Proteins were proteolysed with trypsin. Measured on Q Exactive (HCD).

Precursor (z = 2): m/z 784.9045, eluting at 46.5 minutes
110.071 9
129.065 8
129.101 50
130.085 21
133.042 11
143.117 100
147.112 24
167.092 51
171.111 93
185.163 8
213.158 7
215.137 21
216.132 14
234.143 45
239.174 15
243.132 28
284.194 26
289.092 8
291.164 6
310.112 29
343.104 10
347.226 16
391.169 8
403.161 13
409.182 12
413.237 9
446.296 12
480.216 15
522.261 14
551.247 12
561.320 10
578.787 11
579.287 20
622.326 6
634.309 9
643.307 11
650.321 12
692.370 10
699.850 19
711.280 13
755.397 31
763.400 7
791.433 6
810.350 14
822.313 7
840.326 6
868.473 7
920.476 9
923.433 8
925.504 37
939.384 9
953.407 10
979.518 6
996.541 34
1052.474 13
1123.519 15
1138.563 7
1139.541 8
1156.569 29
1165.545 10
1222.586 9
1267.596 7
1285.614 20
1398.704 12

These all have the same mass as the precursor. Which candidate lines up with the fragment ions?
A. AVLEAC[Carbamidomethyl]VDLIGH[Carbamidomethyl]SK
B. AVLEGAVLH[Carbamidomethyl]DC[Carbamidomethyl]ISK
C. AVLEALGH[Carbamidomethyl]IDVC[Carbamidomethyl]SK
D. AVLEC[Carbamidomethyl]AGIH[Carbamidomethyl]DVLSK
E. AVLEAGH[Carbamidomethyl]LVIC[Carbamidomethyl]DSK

Best fit: D
A count of matched b and y ions gives 12 for A, 13 for B, 11 for C, 20 for D and 11 for E.

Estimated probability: 90%
Labelled peaks: 143.12 a2+; 171.11 b2+; 129.10 y1-H2O+; 234.14 y2+; 925.50 y8+; 996.54 y9+; 755.40 y6+; 1156.57 y10+; 310.11 internal-H[Carbamidomethyl]D; 243.13 internal-LE; 284.19 b3+; 147.11 y1+; 130.09 y1-NH3+; 215.14 internal-LE-CO; 1285.61 y11+; 699.85 y12++; 347.23 y3+; 480.22 internal-GIH[Carbamidomethyl]D; 1123.52 b10+; 522.26 internal-IH[Carbamidomethyl]DV; 216.13 y2-H2O+; 403.16 internal-LEC[Carbamidomethyl]; 446.30 y4+; 1398.70 y12+; 409.18 internal-H[Carbamidomethyl]DV; 578.79 y10++; 133.04 C(cam) immonium; 643.31 y11++; 561.32 y5+; 634.31 y11-H2O++; 110.07 H immonium; 1222.59 b11+; 413.24 b4+; 289.09 internal-C[Carbamidomethyl]AG; 129.07 internal-AG; 1139.54 y10-NH3+; 185.16 internal-VL-CO; 1267.60 y11-H2O+; 868.47 y7+; 213.16 internal-VL; 1138.56 y10-H2O+; 979.52 y9-NH3+